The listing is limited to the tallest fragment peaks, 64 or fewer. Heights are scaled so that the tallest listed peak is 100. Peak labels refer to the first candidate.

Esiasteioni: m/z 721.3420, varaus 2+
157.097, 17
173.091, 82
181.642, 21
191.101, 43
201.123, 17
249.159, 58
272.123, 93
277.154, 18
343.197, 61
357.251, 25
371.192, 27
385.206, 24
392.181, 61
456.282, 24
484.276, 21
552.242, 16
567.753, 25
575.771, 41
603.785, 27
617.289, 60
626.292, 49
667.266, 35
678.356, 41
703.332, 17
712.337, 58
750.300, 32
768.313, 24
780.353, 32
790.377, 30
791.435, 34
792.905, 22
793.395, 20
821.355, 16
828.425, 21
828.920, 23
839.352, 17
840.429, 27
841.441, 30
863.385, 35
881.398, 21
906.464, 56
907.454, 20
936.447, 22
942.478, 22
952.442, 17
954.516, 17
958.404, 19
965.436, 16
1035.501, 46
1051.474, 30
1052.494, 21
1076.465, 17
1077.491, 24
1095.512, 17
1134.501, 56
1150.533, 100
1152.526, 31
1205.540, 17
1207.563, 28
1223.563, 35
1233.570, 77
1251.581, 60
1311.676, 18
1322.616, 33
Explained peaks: 191.101 y2 | 958.404 y9 | 157.097 b2 | 272.123 b3 | 371.192 b4 | 484.276 b5 | 678.356 b7 | 791.435 b8 | 906.464 b9 | 1035.501 b10 | 1150.533 b11 | 575.771 b11(2+) | 1251.581 b12 | 626.292 b12(2+) | 1322.616 b13 | 173.091 y2-18 | 1233.570 b12-18 | 617.289 b12-18(2+) | 343.197 a4 | 456.282 a5 | 712.337 parent-18(2+) | 385.206 int GDVL
Best hit: VGDVLGHLDEDTAT
Certainty: firm
Mass error: -2.6 ppm
Matched intensity: 50%
Source protein: E3 ubiquitin-protein ligase RSP5 (RSP5, P39940)
Residues: 91-104
Species: Saccharomyces cerevisiae
Observed mass: 1440.669 Da
Cleavage: one end was not made by the enzyme

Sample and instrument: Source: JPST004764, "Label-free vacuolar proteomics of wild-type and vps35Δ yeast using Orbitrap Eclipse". Species: Saccharomyces cerevisiae. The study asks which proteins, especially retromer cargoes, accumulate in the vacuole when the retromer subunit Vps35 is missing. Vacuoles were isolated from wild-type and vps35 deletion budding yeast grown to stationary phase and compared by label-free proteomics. Conditions of this sample: strain: BY4741; material: isolated vacuoles; genotype: vps35 deletion; time: stationary phase. Enzymatic digestion was performed using trypsin. Fragment spectra were generated by HCD and measured on Orbitrap Eclipse.